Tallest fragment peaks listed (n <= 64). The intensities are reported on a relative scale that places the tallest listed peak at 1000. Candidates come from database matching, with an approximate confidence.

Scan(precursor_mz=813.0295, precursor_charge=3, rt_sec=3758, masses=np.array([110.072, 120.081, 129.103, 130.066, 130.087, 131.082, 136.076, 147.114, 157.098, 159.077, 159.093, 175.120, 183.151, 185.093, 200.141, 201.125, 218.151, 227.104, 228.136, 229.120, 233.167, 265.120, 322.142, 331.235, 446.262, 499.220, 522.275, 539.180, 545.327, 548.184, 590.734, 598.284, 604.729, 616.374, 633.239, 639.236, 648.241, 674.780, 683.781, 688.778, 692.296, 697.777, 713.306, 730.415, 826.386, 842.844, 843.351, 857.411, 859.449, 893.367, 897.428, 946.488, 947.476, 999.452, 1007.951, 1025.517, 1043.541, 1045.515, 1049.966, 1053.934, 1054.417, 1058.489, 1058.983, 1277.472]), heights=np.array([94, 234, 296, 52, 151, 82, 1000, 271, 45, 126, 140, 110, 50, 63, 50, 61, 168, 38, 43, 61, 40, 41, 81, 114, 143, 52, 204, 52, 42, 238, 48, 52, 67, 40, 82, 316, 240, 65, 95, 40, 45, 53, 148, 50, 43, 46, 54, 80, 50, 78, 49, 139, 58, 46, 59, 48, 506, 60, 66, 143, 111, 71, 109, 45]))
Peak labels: y1 at 147.114; y2 at 218.151; y3 at 331.235; y4 at 446.262; y5 at 545.327; y6 at 616.374; y7 at 730.415; y8 at 859.449; y9 at 946.488; y10 at 1043.541; y10 2+ at 522.275; y16 2+ at 857.411; y19 2+ at 1007.951; y20 2+ at 1058.489; b2 at 159.077; b3 at 322.142; y1-H2O at 129.103; y1-NH3 at 130.087; y2-H2O at 200.141; y2-NH3 at 201.125; y10-H2O at 1025.517; y19-NH3 2+ at 999.452; y20-NH3 2+ at 1049.966; b12-H2O at 1277.472; a2 at 131.082; int PS-CO at 157.098; int PS at 185.093; int DL at 229.120; int YT at 265.120; int PSENA at 499.220; int PSENAV at 598.284; F immonium at 120.081; Y immonium at 136.076; y20 2+ isotope at 1058.983
Peptide matches:
1) TGYTGEDGFEISVPSENAVDLAK, carrying a calcium ion in place of two protons (+37.947 Da) at an undetermined site (fairly confident, 90%)

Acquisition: Digestion of the proteins employed trypsin. MS2 fragmentation method: HCD.